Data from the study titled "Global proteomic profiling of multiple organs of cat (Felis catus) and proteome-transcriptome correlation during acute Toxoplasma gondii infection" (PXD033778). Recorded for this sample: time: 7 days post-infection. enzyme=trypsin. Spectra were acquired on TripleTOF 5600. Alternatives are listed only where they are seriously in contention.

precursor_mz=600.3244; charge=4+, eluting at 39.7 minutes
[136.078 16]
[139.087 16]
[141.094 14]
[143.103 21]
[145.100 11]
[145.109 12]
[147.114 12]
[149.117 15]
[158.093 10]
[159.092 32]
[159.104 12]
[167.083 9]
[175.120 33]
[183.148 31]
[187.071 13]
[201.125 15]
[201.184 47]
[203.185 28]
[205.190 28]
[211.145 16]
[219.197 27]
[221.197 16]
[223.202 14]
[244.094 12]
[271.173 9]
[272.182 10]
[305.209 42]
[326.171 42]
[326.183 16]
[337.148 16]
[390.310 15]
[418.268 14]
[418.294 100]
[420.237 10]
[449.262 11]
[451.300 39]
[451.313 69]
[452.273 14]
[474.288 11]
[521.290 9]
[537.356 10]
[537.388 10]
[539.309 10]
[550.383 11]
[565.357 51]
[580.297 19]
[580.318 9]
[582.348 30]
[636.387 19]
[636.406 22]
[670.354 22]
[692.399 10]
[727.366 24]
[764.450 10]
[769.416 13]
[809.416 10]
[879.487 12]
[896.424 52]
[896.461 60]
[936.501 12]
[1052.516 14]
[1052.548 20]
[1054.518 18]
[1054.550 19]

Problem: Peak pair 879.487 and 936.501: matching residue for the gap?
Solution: The residue mass of glycine (G) is 57.021, which matches the gap of 57.014.

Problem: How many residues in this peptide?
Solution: A total of 16 residues.

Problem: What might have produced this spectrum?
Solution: (itraq8)-IFAQDGEGQPIDIQMK(itraq8) - 0.99

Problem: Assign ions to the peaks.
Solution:
| m/z | ion |
|---|---|
| 418.294 | b1 |
| 451.313 | y1 |
| 565.357 | b2 |
| 305.209 | tag ion |
| 582.348 | y2 |
| 636.406 | b3 |
| 936.501 | b6 |
| 879.487 | b5 |
| 537.356 | a2 |
| 692.399 | y3-H2O |
| 809.416 | y12-NH3 2+ |
| 764.450 | b4 |

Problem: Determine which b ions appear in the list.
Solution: b1, b2, b3, b4, b5 and b6.

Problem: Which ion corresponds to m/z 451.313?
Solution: Ion y1 is the peak at m/z 451.313: the last residue (K), charge 1+.